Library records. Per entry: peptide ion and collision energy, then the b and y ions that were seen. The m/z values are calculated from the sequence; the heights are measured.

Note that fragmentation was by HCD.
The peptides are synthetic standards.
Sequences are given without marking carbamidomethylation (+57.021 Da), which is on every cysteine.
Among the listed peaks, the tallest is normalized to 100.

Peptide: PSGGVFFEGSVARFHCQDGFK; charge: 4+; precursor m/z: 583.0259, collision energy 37
147.113, 70 y(1)
185.092, 31 b(2)
242.114, 11 b(3)
294.181, 16 y(2)
299.135, 67 b(4)
351.203, 66 y(3)
398.203, 98 b(5)
466.230, 22 y(4)
545.272, 95 b(6)
594.288, 8 y(5)
633.296, 21 y(10)++
682.830, 13 y(11)++
692.340, 8 b(7)
726.346, 20 y(12)++
754.319, 26 y(6)
754.857, 100 y(13)++
819.378, 58 y(14)++
891.378, 7 y(7)
892.912, 25 y(15)++
966.446, 16 y(16)++

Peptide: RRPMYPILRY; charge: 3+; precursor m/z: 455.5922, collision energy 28
157.108, 10 b(2)++
182.081, 51 y(1)
205.635, 3 b(3)++
271.155, 5 b(4)++
331.205, 49 y(5)++
352.687, 28 b(5)++
451.266, 17 y(3)
457.755, 48 b(7)++
514.297, 25 b(8)++
564.350, 19 y(4)
661.403, 100 y(5)
824.466, 10 y(6)
1052.560, 6 y(8)

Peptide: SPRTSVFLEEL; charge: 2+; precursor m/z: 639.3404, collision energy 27
132.102, 19 y(1)
261.145, 9 y(2)
341.193, 1 b(3)
388.208, 8 b(7)++
390.187, 9 y(3)
444.751, 20 b(8)++
503.271, 3 y(4)
509.272, 23 b(9)++
529.273, 2 b(5)
573.793, 7 b(10)++
628.341, 30 b(6)
650.340, 2 y(5)
775.410, 70 b(7)
888.494, 78 b(8)
1017.536, 100 b(9)
1146.579, 24 b(10)

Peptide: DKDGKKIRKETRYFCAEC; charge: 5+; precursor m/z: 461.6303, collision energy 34
179.048, 100 y(1)
244.129, 11 b(2)
272.640, 1 b(5)++
308.091, 1 y(2)
336.687, 1 b(6)++
357.221, 1 b(9)+++
359.156, 20 b(3)
400.235, 1 b(10)+++
416.178, 1 b(4)
485.951, 2 b(12)+++
540.306, 2 b(13)+++
544.273, 3 b(5)
589.328, 16 b(14)+++
599.849, 1 b(10)++
642.672, 29 b(15)+++
666.351, 16 b(16)+++
672.367, 1 b(6)
883.489, 1 b(14)++
963.504, 1 b(15)++

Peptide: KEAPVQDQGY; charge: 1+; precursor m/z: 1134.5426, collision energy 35
182.081, 6 y(1)
258.145, 8 b(2)
329.182, 37 b(3)
367.161, 10 y(3)
482.188, 4 y(4)
525.303, 41 b(5)
610.247, 23 y(5)
653.362, 33 b(6)
768.389, 73 b(7)
806.368, 100 y(7)
877.405, 38 y(8)
896.447, 25 b(8)
953.469, 9 b(9)

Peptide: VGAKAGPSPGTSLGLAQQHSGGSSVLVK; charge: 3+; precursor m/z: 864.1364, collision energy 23
147.113, 35 y(1)
157.097, 6 b(2)
228.134, 6 b(3)
246.181, 23 y(2)
356.229, 38 b(4)
359.265, 20 y(3)
427.266, 50 b(5)
484.288, 33 b(6)
485.769, 12 y(10)++
613.828, 12 y(12)++
647.362, 10 b(15)++
649.347, 17 y(13)++
668.373, 21 b(8)
682.880, 10 b(16)++
705.889, 4 y(14)++
734.399, 10 y(15)++
746.441, 26 y(8)
746.910, 11 b(17)++
810.939, 21 b(18)++
833.473, 35 y(9)
834.457, 16 y(17)++
879.468, 28 b(19)++
922.984, 16 b(20)++
923.495, 22 b(11)
951.495, 5 b(21)++
962.018, 48 y(20)++
970.532, 31 y(10)
1010.527, 7 b(12)
1054.061, 67 y(22)++
1067.038, 7 b(24)++
1082.572, 100 y(23)++
1116.572, 25 b(25)++
1118.090, 85 y(24)++
1123.611, 5 b(13)
1173.114, 46 b(26)++
1182.138, 5 y(25)++
1222.648, 26 b(27)++
1226.649, 11 y(12)
1293.716, 7 b(15)
1297.686, 10 y(13)
1364.753, 7 b(16)
1467.791, 6 y(15)
1492.812, 6 b(17)

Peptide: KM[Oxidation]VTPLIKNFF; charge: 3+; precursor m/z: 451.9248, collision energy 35
166.086, 51 y(1)
238.631, 9 b(4)++
276.138, 7 b(2)
278.150, 5 y(4)++
287.157, 3 b(5)++
313.155, 6 y(2)
375.206, 17 b(3)
427.198, 7 y(3)
439.760, 4 y(7)++
476.254, 100 b(4)
521.310, 8 b(9)++
555.293, 42 y(4)
573.307, 10 b(5)
594.844, 2 b(10)++
668.377, 34 y(5)
686.391, 22 b(6)
781.461, 6 y(6)
799.475, 13 b(7)
878.513, 2 y(7)
927.570, 2 b(8)

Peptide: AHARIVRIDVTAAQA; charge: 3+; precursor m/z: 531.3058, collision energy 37
209.103, 6 b(2)
218.114, 4 y(2)
280.140, 2 b(3)
402.751, 4 b(7)++
516.807, 58 b(9)++
566.341, 14 b(10)++
616.865, 48 b(11)++
652.383, 100 b(12)++
687.902, 46 b(13)++
692.407, 3 y(13)++
751.931, 9 b(14)++

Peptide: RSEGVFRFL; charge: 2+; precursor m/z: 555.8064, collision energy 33
132.102, 12 y(1)
244.140, 6 b(2)
279.170, 32 y(2)
338.674, 2 b(6)++
373.183, 28 b(3)
416.725, 100 b(7)++
430.204, 9 b(4)
435.271, 4 y(3)
490.259, 20 b(8)++
529.273, 70 b(5)
582.340, 9 y(4)
676.341, 29 b(6)
681.408, 3 y(5)
738.430, 38 y(6)
867.472, 15 y(7)
954.504, 39 y(8)